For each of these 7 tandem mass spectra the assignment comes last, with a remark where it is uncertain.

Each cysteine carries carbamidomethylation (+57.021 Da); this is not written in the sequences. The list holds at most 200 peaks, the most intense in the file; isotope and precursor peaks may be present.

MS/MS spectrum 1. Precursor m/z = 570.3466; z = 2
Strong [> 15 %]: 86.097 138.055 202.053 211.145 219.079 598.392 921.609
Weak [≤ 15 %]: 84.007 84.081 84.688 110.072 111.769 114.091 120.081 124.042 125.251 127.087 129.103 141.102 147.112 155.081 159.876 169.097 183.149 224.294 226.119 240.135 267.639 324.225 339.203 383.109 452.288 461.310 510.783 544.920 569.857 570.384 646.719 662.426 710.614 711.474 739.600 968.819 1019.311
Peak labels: 147.112: y1 +K | 598.392: y5 | 711.474: y6 +I | 921.609: y8 +PI | 461.310: y8(2+) | 219.079: b2 +AM[Oxidation] | 129.103: y1-H2O | 155.081: b2-CH4SO | 324.225: internal-PII | 339.203: internal-IPQ | 452.288: internal-IIPQ | 662.426: internal-PIIPQL | 84.081: Imm-K-NH3 | 86.097: Imm-L/I
Putative peptide: AM[Oxidation]PIIPQLLK (confidence 0.90)
Monoisotopic mass: 1138.6784 Da
Bond coverage: 4 of 9
Taxon: Nitrososphaera viennensis
Order not fixed by the main ion series: A1-M2, P3-I4, P6-L9

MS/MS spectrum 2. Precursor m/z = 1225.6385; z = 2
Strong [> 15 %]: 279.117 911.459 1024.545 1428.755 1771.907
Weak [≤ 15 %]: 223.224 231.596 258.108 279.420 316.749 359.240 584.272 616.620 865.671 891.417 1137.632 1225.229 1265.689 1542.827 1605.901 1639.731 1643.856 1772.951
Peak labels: 359.240: y3 +ALR | 911.459: y7 | 1024.545: y8 +I | 1137.632: y9 +I | 1265.689: y10 +Q | 1428.755: y11 +Y | 1771.907: y14 +ETI | 279.117: b2 +MF | 891.417: b8-H2O
Putative peptide: MFISTVETIYQIIPYYEALR (confidence 0.90)
Monoisotopic mass: 2449.2603 Da
Bond coverage: 8 of 19
Taxon: Nitrososphaera viennensis
Order not fixed by the main ion series: M1-F2, I3-V6, E7-I9, P14-E17, A18-R20

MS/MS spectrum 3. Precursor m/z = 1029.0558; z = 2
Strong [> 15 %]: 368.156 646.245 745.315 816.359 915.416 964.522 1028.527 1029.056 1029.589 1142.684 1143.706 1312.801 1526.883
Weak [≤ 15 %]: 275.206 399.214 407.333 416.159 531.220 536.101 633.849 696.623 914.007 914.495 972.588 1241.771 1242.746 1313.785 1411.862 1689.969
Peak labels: 275.206: y2 +KK | 972.588: y11 | 1142.684: y13 +IG | 1241.771: y14 +V | 1312.801: y15 +A | 1411.862: y16 +V | 1526.883: y17 +D | 1689.969: y18 +Y | 914.007: y19(2+) +H | 368.156: b3 +TEH | 531.220: b4 +Y | 646.245: b5 +D | 745.315: b6 +V | 816.359: b7 +A | 915.416: b8 +V | 1029.056: prec(2+) | 416.159: internal-HYD
Putative peptide: TEHYDVAVIGGGSAGLAALKK (confidence 0.90)
Monoisotopic mass: 2056.0953 Da
Bond coverage: 9 of 20
Taxon: Nitrososphaera viennensis
Order not fixed by the main ion series: T1-E2, I9-G10, G11-L19

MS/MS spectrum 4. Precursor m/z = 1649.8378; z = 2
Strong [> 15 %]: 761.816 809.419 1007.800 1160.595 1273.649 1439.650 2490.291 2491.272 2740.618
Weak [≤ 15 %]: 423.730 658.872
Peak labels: 1160.595: y11 | 1273.649: y12 +L | 2490.291: y24 | 809.419: b7
Putative peptide: QVSFVFTPGNIAAGQYTLMLGAENDEVSVLK (confidence 0.60)

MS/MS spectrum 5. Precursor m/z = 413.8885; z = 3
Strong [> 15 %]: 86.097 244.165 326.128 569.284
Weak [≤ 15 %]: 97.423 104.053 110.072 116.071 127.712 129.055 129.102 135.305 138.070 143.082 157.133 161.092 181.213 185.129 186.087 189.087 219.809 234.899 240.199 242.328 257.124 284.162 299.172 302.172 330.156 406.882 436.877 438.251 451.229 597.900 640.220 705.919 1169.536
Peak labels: 244.165: y2 +PK | 438.251: y4 +GH | 569.284: y5 +M | 189.087: b2 +ST | 302.172: b3 +L | 129.102: y1-H2O | 284.162: b3-H2O | 161.092: a2 | 157.133: internal-LA-CO | 185.129: internal-LA | 186.087: internal-AN | 257.124: internal-ANA | 299.172: internal-LAN | 326.128: internal-MGH | 86.097: Imm-L/I | 104.053: Imm-M | 110.072: Imm-H
Putative peptide: STLANAIMGHPK (confidence 0.90)
Monoisotopic mass: 1238.6441 Da
Bond coverage: 5 of 11
Taxon: Nitrososphaera viennensis
Order not fixed by the main ion series: S1-T2, A4-I7, G9-H10, P11-K12

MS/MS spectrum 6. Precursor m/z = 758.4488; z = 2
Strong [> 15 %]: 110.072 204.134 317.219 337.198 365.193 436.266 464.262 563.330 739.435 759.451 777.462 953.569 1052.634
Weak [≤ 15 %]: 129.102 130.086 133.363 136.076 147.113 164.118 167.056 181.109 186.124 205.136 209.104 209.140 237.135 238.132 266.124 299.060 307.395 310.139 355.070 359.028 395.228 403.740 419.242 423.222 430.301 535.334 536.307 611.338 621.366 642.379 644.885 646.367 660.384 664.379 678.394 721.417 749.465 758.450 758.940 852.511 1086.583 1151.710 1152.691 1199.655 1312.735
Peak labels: 147.113: y1 +K | 204.134: y2 +G | 317.219: y3 +L | 430.301: y4 +I | 642.379: y6 +PD | 739.435: y7 +P | 852.511: y8 +L | 953.569: y9 +T | 1052.634: y10 +V | 1151.710: y11 +V | 644.885: y12(2+) +H | 365.193: b4 | 464.262: b5 +V | 563.330: b6 +V | 664.379: b7 +T | 777.462: b8 +L | 130.086: y1-NH3 | 186.124: y2-H2O | 646.367: b7-H2O | 129.102: a2 | 337.198: a4 | 436.266: a5 | 535.334: a6 | 749.465: a8 | 758.450: prec(2+) | 181.109: internal-AH-CO | 209.104: internal-AH | 209.140: internal-HV-CO | 237.135: internal-HV | 266.124: internal-GAH | 310.139: internal-PPD | 423.222: internal-LPPD | 536.307: internal-PPDIL | 110.072: Imm-H | 205.136: y2+i
Putative peptide: VGAHVVTLPPDILGK (confidence 0.99)
Monoisotopic mass: 1514.8821 Da
Bond coverage: 11 of 14
Taxon: Nitrososphaera viennensis
Order not fixed by the main ion series: V1-A3, P10-D11

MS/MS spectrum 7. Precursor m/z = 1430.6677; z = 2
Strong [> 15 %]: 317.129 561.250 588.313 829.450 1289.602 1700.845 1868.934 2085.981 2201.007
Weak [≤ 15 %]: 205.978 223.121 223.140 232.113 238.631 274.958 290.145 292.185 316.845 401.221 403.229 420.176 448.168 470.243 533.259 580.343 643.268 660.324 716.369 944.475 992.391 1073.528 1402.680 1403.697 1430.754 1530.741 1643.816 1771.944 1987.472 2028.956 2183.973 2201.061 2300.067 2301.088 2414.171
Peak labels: 290.145: y2 +DR | 403.229: y3 +L | 588.313: y5 +GQ | 716.369: y6 +Q | 829.450: y7 +I | 944.475: y8 +D | 1073.528: y9 +E | 1289.602: y11 +SE | 1402.680: y12 +L | 1530.741: y13 +Q | 1643.816: y14 +L | 1700.845: y15 +G | 1868.934: y17 +PA | 2028.956: y18 +C | 2085.981: y19 +G | 2201.007: y20 +D | 2300.067: y21 +V | 317.129: b3 +CVG | 448.168: b4 +M | 561.250: b5 +L | 660.324: b6 +V | 992.391: b9 +DGC | 2183.973: y20-NH3 | 232.113: a2 | 533.259: a5 | 401.221: internal-VGML | 580.343: internal-PAGLQL
Putative peptide: CVGMLVDGCPAGLQLSEEDIQGQLDR (confidence 0.99)
Monoisotopic mass: 2859.3201 Da
Bond coverage: 19 of 25
Taxon: Nitrososphaera viennensis
Order not fixed by the main ion series: C1-G3, P10-A11, S16-E17, G22-Q23, D25-R26

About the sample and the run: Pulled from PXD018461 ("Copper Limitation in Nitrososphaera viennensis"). Organism of origin: Nitrososphaera viennensis EN76. Peptides were generated by digestion with trypsin. Spectra from Q Exactive Plus. Fragment peaks have been charge-reduced to 1+ wherever their charge could be determined.